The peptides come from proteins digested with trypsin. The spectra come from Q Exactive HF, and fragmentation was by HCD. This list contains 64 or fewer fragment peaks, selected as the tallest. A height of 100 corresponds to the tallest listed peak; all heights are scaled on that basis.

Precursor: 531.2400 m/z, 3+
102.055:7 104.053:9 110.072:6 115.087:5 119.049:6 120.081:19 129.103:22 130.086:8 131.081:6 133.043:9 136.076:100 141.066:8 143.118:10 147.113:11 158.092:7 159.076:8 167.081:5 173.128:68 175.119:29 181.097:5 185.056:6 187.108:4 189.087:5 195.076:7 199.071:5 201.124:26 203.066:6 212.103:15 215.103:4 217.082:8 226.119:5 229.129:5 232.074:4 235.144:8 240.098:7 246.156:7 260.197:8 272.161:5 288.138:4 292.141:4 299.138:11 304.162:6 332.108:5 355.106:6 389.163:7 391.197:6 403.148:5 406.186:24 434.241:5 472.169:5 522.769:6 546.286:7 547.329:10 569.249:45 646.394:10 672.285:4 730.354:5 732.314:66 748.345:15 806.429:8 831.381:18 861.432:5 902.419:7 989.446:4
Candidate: SLASEDSAVYYC[Carbamidomethyl]AR
ID confidence: 0.99
Runners-up: none
Monoisotopic mass: 1590.6984 Da
Precursor error: -0.2 ppm
Backbone bonds with an ion: 10 of 13
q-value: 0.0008
Peaks accounted for:
y1+	175.119
y2+	246.156
y3+	406.186
y4+	569.249
y5+	732.314
y6+	831.381
y7+	902.419
y8+	989.446
b2+	201.124
b3+	272.161
y1-NH3+	158.092
y2-NH3+	229.129
y3-NH3+	389.163
b7-H2O+	672.285
a2+	173.128
internal-AS-CO	131.081
internal-AS-H2O	141.066
internal-AS	159.076
internal-DS-H2O	185.056
internal-SE-CO	189.087
internal-SE-H2O	199.071
internal-DS	203.066
internal-SE	217.082
internal-C[Carbamidomethyl]A	232.074
internal-SED	332.108
internal-ASED	403.148
Imm-E	102.055
Imm-C(cam)	133.043
Imm-Y	136.076